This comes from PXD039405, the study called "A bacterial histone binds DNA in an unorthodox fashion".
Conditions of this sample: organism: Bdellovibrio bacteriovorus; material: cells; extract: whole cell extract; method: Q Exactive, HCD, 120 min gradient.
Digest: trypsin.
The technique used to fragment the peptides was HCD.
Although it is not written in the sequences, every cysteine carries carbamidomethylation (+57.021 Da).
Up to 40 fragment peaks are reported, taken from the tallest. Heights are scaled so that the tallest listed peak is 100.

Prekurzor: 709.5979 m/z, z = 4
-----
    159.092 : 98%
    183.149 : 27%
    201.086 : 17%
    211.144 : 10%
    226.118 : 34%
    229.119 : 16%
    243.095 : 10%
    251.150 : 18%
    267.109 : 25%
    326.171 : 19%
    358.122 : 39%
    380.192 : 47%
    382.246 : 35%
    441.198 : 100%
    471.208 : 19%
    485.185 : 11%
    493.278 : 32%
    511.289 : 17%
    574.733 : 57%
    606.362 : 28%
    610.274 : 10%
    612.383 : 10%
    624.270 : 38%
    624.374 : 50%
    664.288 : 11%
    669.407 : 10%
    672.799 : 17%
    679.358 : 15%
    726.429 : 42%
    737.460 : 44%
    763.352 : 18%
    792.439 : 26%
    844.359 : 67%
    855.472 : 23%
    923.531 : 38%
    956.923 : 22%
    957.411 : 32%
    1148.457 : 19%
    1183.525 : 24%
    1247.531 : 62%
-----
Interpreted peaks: 441.198 is PIDD internal | 159.092 is W immonium | 844.359 is b15^2 | 1247.531 is b11 | 574.733 is b10^2 | 624.374 is y5 | 380.192 is LEH internal | 737.460 is y6 | 624.270 is b11^2 | 923.531 is y7 | 382.246 is y3 | 226.118 is PQ internal | 493.278 is y4-H2O | 606.362 is y5-H2O | 183.149 is PI-CO internal | 267.109 is EH internal | 1183.525 is b11-CH4SO | 956.923 is b17^2 | 1148.457 is b10 | 326.171 is PID internal | 251.150 is HL internal | 672.799 is b12^2 | 511.289 is y4 | 201.086 is b2 | 229.119 is ID internal | 485.185 is b4 | 664.288 is PWAGHD internal | 243.095 is b4^2 | 211.144 is PI internal
Peptide: AEM[+15.9949]HPWAGHDVPIDDPQWLLEHLL
Probability correct: 0.90
Formula: C130H187N33O37S; Theoretical neutral mass: 2834.3486 Da; Precursor error: +4.9 ppm; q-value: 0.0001; Protein's organism: Bdellovibrio bacteriovorus; Stretches of unproven order: A1-E2, M3-H4, P5-D10, I13-D15, P16-Q17, H22-L24
Probable second peptide in the scan: AALVNWTESLALEGGPLNIR, charge 3, m/z 708.72; its peaks: 612.383 is y5 | 669.407 is y6 | 726.429 is y7 | 855.472 is y8